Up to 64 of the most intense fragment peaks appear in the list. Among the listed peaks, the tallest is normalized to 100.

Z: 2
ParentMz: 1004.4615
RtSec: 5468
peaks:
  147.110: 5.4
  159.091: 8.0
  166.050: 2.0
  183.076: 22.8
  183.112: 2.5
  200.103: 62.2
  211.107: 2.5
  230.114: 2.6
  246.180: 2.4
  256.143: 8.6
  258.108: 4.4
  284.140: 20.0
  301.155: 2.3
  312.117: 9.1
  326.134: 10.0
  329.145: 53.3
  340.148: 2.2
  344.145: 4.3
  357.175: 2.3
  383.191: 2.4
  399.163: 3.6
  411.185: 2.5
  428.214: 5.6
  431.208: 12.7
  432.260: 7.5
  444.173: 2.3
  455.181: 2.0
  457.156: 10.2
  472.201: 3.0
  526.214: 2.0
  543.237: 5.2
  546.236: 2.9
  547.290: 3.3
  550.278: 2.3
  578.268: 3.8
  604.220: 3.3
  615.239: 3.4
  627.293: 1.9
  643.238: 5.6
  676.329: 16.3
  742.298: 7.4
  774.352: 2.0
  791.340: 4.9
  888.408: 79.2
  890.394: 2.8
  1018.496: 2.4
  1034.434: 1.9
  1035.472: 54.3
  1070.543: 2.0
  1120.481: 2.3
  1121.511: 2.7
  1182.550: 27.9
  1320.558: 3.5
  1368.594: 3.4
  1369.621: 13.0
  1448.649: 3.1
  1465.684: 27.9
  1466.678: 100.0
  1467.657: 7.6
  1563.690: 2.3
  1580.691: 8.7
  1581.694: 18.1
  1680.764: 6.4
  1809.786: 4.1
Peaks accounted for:
| m/z | ion |
|---|---|
| 147.110 | y1 |
| 159.091 | imm(W) |
| 183.076 | b2-NH3 |
| 200.103 | b2 |
| 230.114 | QE-CO internal |
| 246.180 | y2 |
| 256.143 | PW-CO internal |
| 258.108 | QE internal |
| 284.140 | PW internal |
| 301.155 | a3 |
| 312.117 | b3-NH3 |
| 326.134 | EVD-H2O internal |
| 329.145 | b3 |
| 344.145 | EVD internal |
| 357.175 | QEV internal |
| 399.163 | DPW internal |
| 411.185 | b4-NH3 |
| 428.214 | b4 |
| 431.208 | PWF internal |
| 432.260 | y3 |
| 457.156 | PDED internal |
| 472.201 | QEVD internal |
| 526.214 | b5-NH3 |
| 543.237 | b5 |
| 546.236 | DPWF internal |
| 547.290 | y4 |
| 643.238 | PDEDW internal |
| 676.329 | y5 |
| 742.298 | PDEDWV internal |
| 888.408 | y7 |
| 1035.472 | y8 |
| 1182.550 | y9 |
| 1448.649 | y11-NH3 |
| 1465.684 | y11 |
| 1563.690 | y12-NH3 |
| 1580.691 | y12 |
ID: AQEVDPWFFPDEDWVK (0.99)
Mods: none; Formula: C96H126N20O28; Precursor error: +1.7 ppm; Bond coverage: 12 of 15; Source protein: Methyltransferase domain-containing protein (SMACR_01627, A0A8S9A0M5); Position in protein: 180-195; Protein's organism: Sordaria macrospora; Order not fixed by the main ion series: A1-Q2, P6-W7, P10-D11

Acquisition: Sample from Sordaria macrospora. Recorded for this sample: strain: R19027 (wild type); genotype: wild type; genome: PRJNA391581; material: mycelium; time: 7 days; medium: BMM liquid medium; method: trypsin digestion, pH 8. The enzyme used for digestion was trypsin.